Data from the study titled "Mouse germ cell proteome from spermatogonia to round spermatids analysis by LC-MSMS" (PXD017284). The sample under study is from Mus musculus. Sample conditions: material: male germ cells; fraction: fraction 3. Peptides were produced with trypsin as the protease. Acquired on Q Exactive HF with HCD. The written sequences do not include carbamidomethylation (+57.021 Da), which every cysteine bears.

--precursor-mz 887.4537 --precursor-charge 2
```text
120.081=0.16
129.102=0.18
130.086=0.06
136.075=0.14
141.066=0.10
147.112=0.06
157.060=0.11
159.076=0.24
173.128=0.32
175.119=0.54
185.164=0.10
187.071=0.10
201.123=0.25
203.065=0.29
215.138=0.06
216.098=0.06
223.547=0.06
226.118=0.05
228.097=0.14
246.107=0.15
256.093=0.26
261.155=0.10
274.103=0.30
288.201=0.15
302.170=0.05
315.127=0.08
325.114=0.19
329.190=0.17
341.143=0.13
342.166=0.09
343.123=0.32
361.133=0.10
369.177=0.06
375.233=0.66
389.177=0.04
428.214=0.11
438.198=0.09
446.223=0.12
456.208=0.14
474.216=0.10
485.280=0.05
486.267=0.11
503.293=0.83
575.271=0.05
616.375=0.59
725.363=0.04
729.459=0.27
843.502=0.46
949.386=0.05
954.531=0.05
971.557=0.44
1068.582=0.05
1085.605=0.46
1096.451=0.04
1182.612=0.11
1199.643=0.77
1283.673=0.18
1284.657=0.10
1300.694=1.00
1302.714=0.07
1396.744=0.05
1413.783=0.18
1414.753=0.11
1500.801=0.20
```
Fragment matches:
175.119,y1 +R
288.201,y2 +L
375.233,y3 +S
503.293,y4 +Q
616.375,y5 +I
729.459,y6 +L
843.502,y7 +N
971.557,y8 +Q
1085.605,y9 +N
1199.643,y10 +N
1300.694,y11 +T
1413.783,y12 +L
1500.801,y13 +S
203.065,b2 +SN(+0.98)
274.103,b3 +A
361.133,b4 +S
474.216,b5 +L
575.271,b6 +T
485.280,y4-H2O
486.267,y4-NH3
954.531,y8-NH3
1068.582,y9-NH3
1182.612,y10-NH3
1283.673,y11-NH3
1396.744,y12-NH3
256.093,b3-H2O
343.123,b4-H2O
456.208,b5-H2O
246.107,a3
446.223,a5
141.066,int. AS-H2O
159.076,int. AS
173.128,int. SL-CO
187.071,int. N(+0.98)A
201.123,int. SL
215.138,int. LT
216.098,int. TN
302.170,int. SLT
Best hit: SN(+0.98)ASLTNNQNLIQSLR
Match probability: 98%
PTMs: deamidation on N2; Chemical formula: C72H124N24O28; Precursor error: -5.0 ppm; Bonds covered: 14 of 15; Measured neutral mass: 1772.893 Da